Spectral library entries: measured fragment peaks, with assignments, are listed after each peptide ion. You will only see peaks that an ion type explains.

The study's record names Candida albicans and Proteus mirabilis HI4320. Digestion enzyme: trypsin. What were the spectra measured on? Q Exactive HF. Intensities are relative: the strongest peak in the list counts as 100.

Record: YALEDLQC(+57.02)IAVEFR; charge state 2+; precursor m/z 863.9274
[120.081, 52] <F immonium>
[136.076, 100] <Y immonium>
[175.119, 49] <y1>
[207.113, 63] <a2>
[235.108, 95] <b2>
[322.187, 84] <y2>
[358.160, 28] <int LED>
[621.335, 47] <y5>
[734.421, 30] <y6>
[894.442, 44] <y7>
[1022.517, 40] <y8>
[1135.577, 23] <y9>
Reliability: almost certain, 99%

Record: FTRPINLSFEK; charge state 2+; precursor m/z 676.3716
[120.081, 100] <F immonium>
[129.102, 54] <y1-H2O>
[130.086, 42] <y1-NH3>
[147.113, 43] <y1>
[249.122, 13] <b2>
[258.145, 44] <y2-H2O>
[405.225, 22] <b3>
[423.225, 14] <y3>
[615.365, 11] <b5>
[729.404, 35] <b6>
[814.492, 25] <a7>
[842.486, 11] <b7>
[911.502, 20] <b8-H2O>
[929.521, 34] <b8>
Reliability: almost certain, 99%